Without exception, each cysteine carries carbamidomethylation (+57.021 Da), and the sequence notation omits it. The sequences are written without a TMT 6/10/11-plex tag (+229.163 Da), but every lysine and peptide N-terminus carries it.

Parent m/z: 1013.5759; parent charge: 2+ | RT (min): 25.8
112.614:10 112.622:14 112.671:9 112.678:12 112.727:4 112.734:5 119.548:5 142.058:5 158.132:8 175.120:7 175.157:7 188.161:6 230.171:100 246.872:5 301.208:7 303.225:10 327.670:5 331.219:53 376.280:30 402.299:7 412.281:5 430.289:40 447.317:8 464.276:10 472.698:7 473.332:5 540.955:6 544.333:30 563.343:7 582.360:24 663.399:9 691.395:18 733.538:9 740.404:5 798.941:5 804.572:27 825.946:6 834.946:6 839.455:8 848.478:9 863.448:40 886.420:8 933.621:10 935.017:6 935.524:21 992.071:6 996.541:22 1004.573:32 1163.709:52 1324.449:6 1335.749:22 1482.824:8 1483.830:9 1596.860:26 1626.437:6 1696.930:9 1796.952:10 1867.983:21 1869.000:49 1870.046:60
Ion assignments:
376.280  y1+
733.538  y2+
804.572  y3+
933.621  y4+
1163.709  y6+
582.360  y6++
1335.749  y8+
1482.824  y9+
1596.860  y10+
798.941  y10++
848.478  y11++
331.219  b1+
430.289  b2+
544.333  b3+
691.395  b4+
863.448  b6+
825.946  b11++
839.455  y11-H2O++
412.281  b2-H2O+
303.225  a1+
402.299  a2+
1004.573  parent-H2O++
230.171  cleaved tag
1483.830  y9+ M+1
Peptide: TVNFGDTEEAKK
Confidence in the match: very high
Close rivals: none close
Modified residues: only the fixed ones | Elemental formula: C81[13C]12H151N18[15N]3O28 | Calculated mass: 2025.1351 Da | Share of listed intensity explained: 59% | Organism: Homo sapiens

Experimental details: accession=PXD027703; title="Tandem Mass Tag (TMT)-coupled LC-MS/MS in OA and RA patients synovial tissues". Taxonomy: Homo sapiens. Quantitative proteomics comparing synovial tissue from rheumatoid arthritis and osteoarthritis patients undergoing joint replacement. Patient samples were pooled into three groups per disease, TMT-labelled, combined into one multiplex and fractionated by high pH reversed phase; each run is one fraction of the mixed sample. The sample: run type: fraction series; material: synovial tissue; mixed groups: rheumatoid arthritis pools and osteoarthritis pools; extract: high pH reversed-phase peptide fraction. The proteins had been digested by trypsin. The peptide ions were fragmented by HCD; the mass spectrometer was Q Exactive.